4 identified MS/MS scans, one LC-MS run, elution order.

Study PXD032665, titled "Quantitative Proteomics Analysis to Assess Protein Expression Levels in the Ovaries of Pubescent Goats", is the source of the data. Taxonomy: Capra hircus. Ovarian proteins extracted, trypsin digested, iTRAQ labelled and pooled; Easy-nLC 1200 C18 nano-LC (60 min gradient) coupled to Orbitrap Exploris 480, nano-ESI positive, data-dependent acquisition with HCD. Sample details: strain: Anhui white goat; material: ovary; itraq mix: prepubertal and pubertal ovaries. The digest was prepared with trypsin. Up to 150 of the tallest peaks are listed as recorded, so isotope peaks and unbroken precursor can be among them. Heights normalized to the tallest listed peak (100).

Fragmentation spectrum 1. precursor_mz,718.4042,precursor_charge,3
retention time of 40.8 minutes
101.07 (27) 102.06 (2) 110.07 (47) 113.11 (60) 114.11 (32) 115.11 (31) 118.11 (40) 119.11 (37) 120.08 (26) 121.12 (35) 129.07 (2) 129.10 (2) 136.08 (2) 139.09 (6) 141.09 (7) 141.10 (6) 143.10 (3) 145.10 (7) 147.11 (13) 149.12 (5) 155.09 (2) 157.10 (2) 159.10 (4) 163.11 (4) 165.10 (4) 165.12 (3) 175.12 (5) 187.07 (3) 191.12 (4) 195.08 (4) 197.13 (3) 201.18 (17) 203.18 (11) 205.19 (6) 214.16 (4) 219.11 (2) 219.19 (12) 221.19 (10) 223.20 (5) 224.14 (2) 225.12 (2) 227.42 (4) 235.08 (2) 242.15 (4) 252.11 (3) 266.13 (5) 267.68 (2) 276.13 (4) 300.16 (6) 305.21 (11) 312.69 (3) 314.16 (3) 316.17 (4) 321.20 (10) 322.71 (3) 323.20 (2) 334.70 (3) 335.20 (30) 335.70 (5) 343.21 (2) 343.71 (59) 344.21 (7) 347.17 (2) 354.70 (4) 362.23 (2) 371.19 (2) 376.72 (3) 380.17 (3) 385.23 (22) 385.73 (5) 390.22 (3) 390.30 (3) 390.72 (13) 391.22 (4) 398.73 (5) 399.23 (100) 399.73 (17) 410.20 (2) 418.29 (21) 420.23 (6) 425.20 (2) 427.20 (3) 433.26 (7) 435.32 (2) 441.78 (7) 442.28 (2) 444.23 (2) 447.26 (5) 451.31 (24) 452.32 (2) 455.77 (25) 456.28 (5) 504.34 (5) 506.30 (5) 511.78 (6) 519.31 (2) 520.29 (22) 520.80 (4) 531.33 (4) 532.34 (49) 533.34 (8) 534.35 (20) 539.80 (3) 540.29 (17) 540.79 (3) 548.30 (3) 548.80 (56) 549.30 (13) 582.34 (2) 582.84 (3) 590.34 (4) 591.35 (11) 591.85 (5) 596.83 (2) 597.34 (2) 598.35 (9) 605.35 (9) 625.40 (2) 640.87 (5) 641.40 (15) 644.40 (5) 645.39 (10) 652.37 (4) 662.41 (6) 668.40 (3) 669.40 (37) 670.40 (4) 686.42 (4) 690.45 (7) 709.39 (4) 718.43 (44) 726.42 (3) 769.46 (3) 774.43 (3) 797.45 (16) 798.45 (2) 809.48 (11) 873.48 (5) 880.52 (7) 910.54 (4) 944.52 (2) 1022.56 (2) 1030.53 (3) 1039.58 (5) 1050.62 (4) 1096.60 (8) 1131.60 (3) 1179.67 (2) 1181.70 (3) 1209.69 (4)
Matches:
* (itraq8)-LNHQLEGLAFQM(ox)K(itraq8) [near certain]
Modified residues: an iTRAQ 8-plex tag on the N-terminus, oxidation on M12 and an iTRAQ 8-plex tag on K13 | Theoretical neutral mass: 2152.1924 Da | Intensity explained: 66% | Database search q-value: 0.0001 | Measured neutral mass: 2152.191 Da
What each peak is:
m/z 451.31: y1
m/z 598.35: y2
m/z 726.42: y3
m/z 873.48: y4
m/z 944.52: y5
m/z 418.29: b1
m/z 532.34: b2
m/z 669.40: b3
m/z 335.20: b3 2+
m/z 797.45: b4
m/z 399.23: b4 2+
m/z 910.54: b5
m/z 455.77: b5 2+
m/z 1039.58: b6
m/z 520.29: b6 2+
m/z 1096.60: b7
m/z 548.80: b7 2+
m/z 1209.69: b8
m/z 605.35: b8 2+
m/z 640.87: b9 2+
m/z 534.35: y2-CH4SO
m/z 662.41: y3-CH4SO
m/z 709.39: y3-NH3
m/z 809.48: y4-CH4SO
m/z 880.52: y5-CH4SO
m/z 1050.62: y7-CH4SO
m/z 1179.67: y8-CH4SO
m/z 652.37: b3-NH3
m/z 390.22: b4-H2O 2+
m/z 390.72: b4-NH3 2+
m/z 447.26: b5-NH3 2+
m/z 1022.56: b6-NH3
m/z 511.78: b6-NH3 2+
m/z 539.80: b7-H2O 2+
m/z 540.29: b7-NH3 2+
m/z 596.83: b8-NH3 2+
m/z 390.30: a1
m/z 504.34: a2
m/z 641.40: a3
m/z 769.46: a4
m/z 187.07: int(EG)
m/z 191.12: int(AF-CO)
m/z 219.11: int(AF)
m/z 242.15: int(QL)
m/z 252.11: int(NH)
m/z 266.13: int(HQ)
m/z 276.13: int(FQ)
m/z 300.16: int(LEG)
m/z 371.19: int(QLE)
m/z 101.07: immonium Q
m/z 102.06: immonium E
m/z 110.07: immonium H
m/z 113.11: reporter
m/z 114.11: reporter
m/z 115.11: reporter
m/z 118.11: reporter
m/z 119.11: reporter
m/z 121.12: reporter
m/z 335.70: b3 2+ isotope
m/z 391.22: b4-NH3 2+ isotope
m/z 399.73: b4 2+ isotope
m/z 456.28: b5 2+ isotope
m/z 520.80: b6 2+ isotope
m/z 533.34: b2 isotope
m/z 540.79: b7-NH3 2+ isotope
m/z 549.30: b7 2+ isotope
m/z 670.40: b3 isotope
m/z 798.45: b4 isotope

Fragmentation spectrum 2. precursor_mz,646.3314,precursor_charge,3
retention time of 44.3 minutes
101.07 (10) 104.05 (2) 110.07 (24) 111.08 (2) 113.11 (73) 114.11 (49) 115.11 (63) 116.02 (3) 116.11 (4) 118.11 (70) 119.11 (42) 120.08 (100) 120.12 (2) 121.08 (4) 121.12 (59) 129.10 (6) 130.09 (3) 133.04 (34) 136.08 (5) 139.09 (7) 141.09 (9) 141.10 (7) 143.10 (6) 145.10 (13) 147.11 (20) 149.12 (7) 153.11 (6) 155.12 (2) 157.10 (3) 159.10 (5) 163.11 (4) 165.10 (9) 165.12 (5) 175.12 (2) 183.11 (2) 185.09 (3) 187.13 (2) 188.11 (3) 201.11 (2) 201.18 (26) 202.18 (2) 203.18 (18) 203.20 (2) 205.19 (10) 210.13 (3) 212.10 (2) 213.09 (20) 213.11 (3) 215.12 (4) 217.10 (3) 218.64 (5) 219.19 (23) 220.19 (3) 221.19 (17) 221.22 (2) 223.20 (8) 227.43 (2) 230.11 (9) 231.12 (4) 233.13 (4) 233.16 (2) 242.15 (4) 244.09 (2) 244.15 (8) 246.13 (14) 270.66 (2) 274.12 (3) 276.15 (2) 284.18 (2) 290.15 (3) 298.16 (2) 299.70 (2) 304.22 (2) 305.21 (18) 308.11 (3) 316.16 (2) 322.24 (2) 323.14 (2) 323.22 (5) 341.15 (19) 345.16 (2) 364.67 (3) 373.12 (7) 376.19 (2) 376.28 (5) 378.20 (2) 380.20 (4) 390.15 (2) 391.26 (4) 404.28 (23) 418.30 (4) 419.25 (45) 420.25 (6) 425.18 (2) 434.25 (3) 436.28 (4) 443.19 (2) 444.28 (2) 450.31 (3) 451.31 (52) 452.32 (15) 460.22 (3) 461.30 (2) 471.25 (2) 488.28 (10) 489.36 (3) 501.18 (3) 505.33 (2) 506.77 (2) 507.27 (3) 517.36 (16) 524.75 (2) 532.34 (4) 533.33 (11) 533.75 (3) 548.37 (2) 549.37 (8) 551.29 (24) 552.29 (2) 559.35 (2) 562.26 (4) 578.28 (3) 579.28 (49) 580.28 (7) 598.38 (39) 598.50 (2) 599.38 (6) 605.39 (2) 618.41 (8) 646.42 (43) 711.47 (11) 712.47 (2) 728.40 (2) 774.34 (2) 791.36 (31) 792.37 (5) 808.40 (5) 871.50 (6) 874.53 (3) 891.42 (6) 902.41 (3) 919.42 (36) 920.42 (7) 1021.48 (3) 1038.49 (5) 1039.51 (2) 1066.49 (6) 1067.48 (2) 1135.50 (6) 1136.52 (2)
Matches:
* (itraq8)-NC(cam)PDQFC(cam)LFK(itraq8) [near certain]
Modified residues: an iTRAQ 8-plex tag on the N-terminus, carbamidomethylation on C2, carbamidomethylation on C7 and an iTRAQ 8-plex tag on K10 | Theoretical neutral mass: 1935.9796 Da | Intensity explained: 52% | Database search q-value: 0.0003 | Measured neutral mass: 1935.972 Da
What each peak is:
m/z 451.31: y1
m/z 598.38: y2
m/z 299.70: y2 2+
m/z 711.47: y3
m/z 871.50: y4
m/z 419.25: b1
m/z 579.28: b2
m/z 791.36: b4
m/z 919.42: b5
m/z 1066.49: b6
m/z 562.26: b2-NH3
m/z 774.34: b4-NH3
m/z 391.26: a1
m/z 551.29: a2
m/z 891.42: a5
m/z 1038.49: a6
m/z 341.15: int(PDQ)
m/z 373.12: int(C(cam)PD)
m/z 101.07: immonium Q
m/z 133.04: immonium C(cam)
m/z 113.11: reporter
m/z 114.11: reporter
m/z 115.11: reporter
m/z 116.11: reporter
m/z 118.11: reporter
m/z 119.11: reporter
m/z 120.12: reporter
m/z 121.12: reporter
m/z 420.25: b1 isotope
m/z 452.32: y1 isotope
m/z 552.29: a2 isotope
m/z 580.28: b2 isotope
m/z 599.38: y2 isotope
m/z 712.47: y3 isotope
m/z 792.37: b4 isotope
m/z 920.42: b5 isotope
m/z 1039.51: a6 isotope

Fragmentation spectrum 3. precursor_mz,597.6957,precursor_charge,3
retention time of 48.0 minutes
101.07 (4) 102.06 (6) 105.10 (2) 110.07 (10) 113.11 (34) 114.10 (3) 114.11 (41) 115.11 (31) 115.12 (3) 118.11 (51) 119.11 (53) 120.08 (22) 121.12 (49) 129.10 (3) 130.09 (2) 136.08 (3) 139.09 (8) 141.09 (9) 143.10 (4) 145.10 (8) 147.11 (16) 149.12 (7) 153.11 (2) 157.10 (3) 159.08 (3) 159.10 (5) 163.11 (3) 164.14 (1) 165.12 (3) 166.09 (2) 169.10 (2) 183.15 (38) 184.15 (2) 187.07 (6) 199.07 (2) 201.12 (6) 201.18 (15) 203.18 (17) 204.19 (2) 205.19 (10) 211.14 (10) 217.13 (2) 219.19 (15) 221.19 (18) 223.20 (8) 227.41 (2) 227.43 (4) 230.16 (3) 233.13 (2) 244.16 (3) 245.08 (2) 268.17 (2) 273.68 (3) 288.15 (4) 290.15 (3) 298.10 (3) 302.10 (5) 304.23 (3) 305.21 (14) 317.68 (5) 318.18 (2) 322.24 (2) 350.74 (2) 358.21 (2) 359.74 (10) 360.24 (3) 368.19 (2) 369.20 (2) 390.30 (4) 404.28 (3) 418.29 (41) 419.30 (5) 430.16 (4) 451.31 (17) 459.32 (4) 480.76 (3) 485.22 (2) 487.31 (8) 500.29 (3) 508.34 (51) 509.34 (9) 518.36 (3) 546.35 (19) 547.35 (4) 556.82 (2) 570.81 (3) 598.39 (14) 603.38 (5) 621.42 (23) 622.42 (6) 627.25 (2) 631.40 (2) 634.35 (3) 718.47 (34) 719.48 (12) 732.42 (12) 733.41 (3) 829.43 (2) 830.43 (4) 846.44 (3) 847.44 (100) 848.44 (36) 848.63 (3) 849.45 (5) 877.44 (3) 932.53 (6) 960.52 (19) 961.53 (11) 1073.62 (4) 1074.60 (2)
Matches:
* (itraq8)-LQGEDILPLGK(itraq8) [near certain]
Modified residues: an iTRAQ 8-plex tag on the N-terminus and an iTRAQ 8-plex tag on K11 | Theoretical neutral mass: 1790.0763 Da | Intensity explained: 70% | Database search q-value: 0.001 | Measured neutral mass: 1790.065 Da
What each peak is:
m/z 451.31: y1
m/z 508.34: y2
m/z 621.42: y3
m/z 718.47: y4
m/z 359.74: y4 2+
m/z 418.29: b1
m/z 546.35: b2
m/z 603.38: b3
m/z 732.42: b4
m/z 847.44: b5
m/z 960.52: b6
m/z 1073.62: b7
m/z 829.43: b5-H2O
m/z 390.30: a1
m/z 518.36: a2
m/z 932.53: a6
m/z 159.08: int(GE-CO)
m/z 183.15: int(LP-CO)
m/z 187.07: int(GE)
m/z 211.14: int(LP)
m/z 245.08: int(ED)
m/z 268.17: int(PLG)
m/z 302.10: int(GED)
m/z 430.16: int(QGED)
m/z 101.07: immonium Q
m/z 102.06: immonium E
m/z 305.21: intact tag
m/z 113.11: reporter
m/z 114.11: reporter
m/z 115.11: reporter
m/z 115.12: reporter
m/z 118.11: reporter
m/z 119.11: reporter
m/z 121.12: reporter
m/z 184.15: int(LP-CO) isotope
m/z 419.30: b1 isotope
m/z 509.34: y2 isotope
m/z 622.42: y3 isotope
m/z 719.48: y4 isotope
m/z 848.44: b5 isotope
m/z 849.45: b5 2nd isotope
m/z 961.53: b6 isotope

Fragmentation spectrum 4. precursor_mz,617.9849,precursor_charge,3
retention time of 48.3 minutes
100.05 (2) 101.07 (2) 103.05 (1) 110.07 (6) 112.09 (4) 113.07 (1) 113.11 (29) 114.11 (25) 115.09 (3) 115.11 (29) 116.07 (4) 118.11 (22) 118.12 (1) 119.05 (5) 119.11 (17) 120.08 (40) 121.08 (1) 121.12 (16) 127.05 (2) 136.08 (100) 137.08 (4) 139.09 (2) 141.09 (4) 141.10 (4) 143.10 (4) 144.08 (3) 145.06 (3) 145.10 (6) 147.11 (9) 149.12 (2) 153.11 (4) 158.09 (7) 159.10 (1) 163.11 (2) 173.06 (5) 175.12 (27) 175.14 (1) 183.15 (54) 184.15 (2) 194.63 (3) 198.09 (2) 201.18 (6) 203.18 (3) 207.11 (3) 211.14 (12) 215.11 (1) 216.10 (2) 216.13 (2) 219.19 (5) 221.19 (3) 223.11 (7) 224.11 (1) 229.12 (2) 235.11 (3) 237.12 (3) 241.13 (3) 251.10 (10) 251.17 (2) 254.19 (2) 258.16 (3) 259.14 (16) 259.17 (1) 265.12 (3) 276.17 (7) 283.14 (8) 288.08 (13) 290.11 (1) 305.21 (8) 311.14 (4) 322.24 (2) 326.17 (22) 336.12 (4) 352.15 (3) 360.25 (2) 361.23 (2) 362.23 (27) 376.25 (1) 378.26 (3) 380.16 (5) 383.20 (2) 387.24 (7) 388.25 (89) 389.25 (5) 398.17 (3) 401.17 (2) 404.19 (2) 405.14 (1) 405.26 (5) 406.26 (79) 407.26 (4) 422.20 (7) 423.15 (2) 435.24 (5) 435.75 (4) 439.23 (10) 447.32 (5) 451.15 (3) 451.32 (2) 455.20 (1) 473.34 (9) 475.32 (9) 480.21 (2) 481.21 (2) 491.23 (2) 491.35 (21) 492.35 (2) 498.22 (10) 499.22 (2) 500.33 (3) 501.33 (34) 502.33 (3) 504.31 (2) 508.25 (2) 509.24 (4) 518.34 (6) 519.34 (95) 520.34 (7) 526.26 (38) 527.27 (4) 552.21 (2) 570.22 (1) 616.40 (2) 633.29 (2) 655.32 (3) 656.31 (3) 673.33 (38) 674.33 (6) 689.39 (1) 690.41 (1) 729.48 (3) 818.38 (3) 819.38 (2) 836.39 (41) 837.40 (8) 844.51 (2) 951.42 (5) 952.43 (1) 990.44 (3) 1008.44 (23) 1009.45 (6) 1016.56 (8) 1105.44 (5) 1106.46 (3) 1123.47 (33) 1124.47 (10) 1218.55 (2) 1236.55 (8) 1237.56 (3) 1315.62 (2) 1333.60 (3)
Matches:
* (itraq8)-TIPIDGDYFSYTR [near certain]
Modified residues: an iTRAQ 8-plex tag on the N-terminus | Theoretical neutral mass: 1850.9357 Da | Intensity explained: 72% | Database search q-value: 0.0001 | Measured neutral mass: 1850.933 Da
What each peak is:
m/z 175.12: y1
m/z 276.17: y2
m/z 439.23: y3
m/z 526.26: y4
m/z 673.33: y5
m/z 836.39: y6
m/z 951.42: y7
m/z 1008.44: y8
m/z 1123.47: y9
m/z 1236.55: y10
m/z 1333.60: y11
m/z 406.26: b1
m/z 519.34: b2
m/z 729.48: b4
m/z 844.51: b5
m/z 1016.56: b7
m/z 158.09: y1-NH3
m/z 258.16: y2-H2O
m/z 259.14: y2-NH3
m/z 422.20: y3-NH3
m/z 508.25: y4-H2O
m/z 509.24: y4-NH3
m/z 655.32: y5-H2O
m/z 656.31: y5-NH3
m/z 818.38: y6-H2O
m/z 1218.55: y10-H2O
m/z 501.33: b2-H2O
m/z 378.26: a1
m/z 491.35: a2
m/z 145.06: int(DG-CO)
m/z 173.06: int(DG)
m/z 183.15: int(IP-CO)
m/z 207.11: int(FS-CO)
m/z 211.14: int(IP)
m/z 223.11: int(SY-CO)
m/z 229.12: int(ID)
m/z 235.11: int(FS)
m/z 237.12: int(YT-CO)
m/z 251.10: int(SY)
m/z 265.12: int(YT)
m/z 283.14: int(YF-CO)
m/z 288.08: int(DGD)
m/z 311.14: int(YF)
m/z 326.17: int(PID)
m/z 336.12: int(GDY)
m/z 380.16: int(YFS-H2O)
m/z 398.17: int(YFS)
m/z 401.17: int(IDGD)
m/z 451.15: int(DGDY)
m/z 498.22: int(PIDGD)
m/z 499.22: int(FSYT)
m/z 112.09: immonium R-NH3
m/z 136.08: immonium Y
m/z 113.11: reporter
m/z 114.11: reporter
m/z 115.11: reporter
m/z 118.11: reporter
m/z 118.12: reporter
m/z 119.11: reporter
m/z 121.12: reporter
m/z 137.08: immonium Y isotope
m/z 184.15: int(IP-CO) isotope
m/z 407.26: b1 isotope
m/z 502.33: b2-H2O isotope
m/z 520.34: b2 isotope
m/z 527.27: y4 isotope
m/z 674.33: y5 isotope
m/z 837.40: y6 isotope
m/z 952.43: y7 isotope
m/z 1009.45: y8 isotope
m/z 1124.47: y9 isotope
m/z 1237.56: y10 isotope